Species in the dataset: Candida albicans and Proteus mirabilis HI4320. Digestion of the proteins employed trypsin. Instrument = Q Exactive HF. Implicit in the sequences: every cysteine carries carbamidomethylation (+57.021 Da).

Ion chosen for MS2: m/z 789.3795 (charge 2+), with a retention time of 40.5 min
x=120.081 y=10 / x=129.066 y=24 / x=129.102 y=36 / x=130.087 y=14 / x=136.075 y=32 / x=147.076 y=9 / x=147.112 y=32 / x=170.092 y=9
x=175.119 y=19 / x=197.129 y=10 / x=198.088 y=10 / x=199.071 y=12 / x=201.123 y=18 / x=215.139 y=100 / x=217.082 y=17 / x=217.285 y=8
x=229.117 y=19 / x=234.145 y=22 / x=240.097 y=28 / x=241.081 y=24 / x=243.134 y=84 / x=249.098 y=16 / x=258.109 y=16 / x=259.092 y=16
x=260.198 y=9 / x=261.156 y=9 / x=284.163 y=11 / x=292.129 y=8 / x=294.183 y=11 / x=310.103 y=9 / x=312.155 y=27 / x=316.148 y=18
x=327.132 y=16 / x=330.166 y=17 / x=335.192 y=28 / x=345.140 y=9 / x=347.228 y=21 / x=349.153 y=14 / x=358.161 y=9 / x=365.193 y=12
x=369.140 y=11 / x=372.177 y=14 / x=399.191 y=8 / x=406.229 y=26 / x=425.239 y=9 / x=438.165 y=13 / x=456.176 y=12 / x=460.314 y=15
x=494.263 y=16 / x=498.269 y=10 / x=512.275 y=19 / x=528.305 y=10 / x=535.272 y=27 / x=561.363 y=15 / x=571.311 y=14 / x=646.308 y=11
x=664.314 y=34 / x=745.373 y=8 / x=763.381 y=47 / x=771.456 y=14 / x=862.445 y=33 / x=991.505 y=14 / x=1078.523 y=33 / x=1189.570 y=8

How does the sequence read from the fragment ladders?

For the precursor at m/z 789.3795 in charge state 2+, the neutral mass is 1576.744 Da.

y ions in order from the C-terminus, measured from water plus a proton (19.018):
y1 147.112: +128.094 = K
y2 234.145: +87.033 = S
y3 335.192: +101.047 = T
y4 406.229: +71.037 = A
y5 535.272: +129.043 = E
y6 664.314: +129.042 = E
y7 763.381: +99.067 = V
y8 862.445: +99.064 = V
y10 1078.523: +216.078 = possibly D + T, or E + S
The whole peptide (MH+) lies 499.23 above the last y ion, matching an unresolved gap

b series | from N-terminus | start H+ (1.007):
b2 243.134: +242.127 = possibly E + L/I, or K + N
b3 372.177: +129.043 = E

Between the cleavages of b 372.177 and y 1078.523, by the precursor mass: 128.06 = Q

These singly charged ions give only part of the sequence: {242.127}EQ{216.078}VVEEATSK.

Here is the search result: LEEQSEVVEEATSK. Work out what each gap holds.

242.127 = LE (calculated 242.127)
216.078 = SE (calculated 216.075)
Its calculated mass is 1576.747 Da, and the precursor gives 1576.744.

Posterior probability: 0.99
Peaks accounted for:
215.139  a2
243.134  b2
763.381  y7
129.102  y1-H2O
664.314  y6
1078.523  y10
862.445  y8
147.112  y1
240.097  int(EQ-H2O)
335.192  y3
535.272  y5
406.229  y4
241.081  int(EE-H2O)
234.145  y2
229.117  int(EV)
316.148  int(SEV)
201.123  int(EV-CO)
217.082  int(SE)
259.092  int(EE)
258.109  int(EQ)
327.132  int(EQS-H2O)
372.177  b3
130.087  y1-NH3
199.071  int(SE-H2O)
646.308  y6-H2O
345.140  int(EQS)
358.161  int(VEE)
745.373  y7-H2O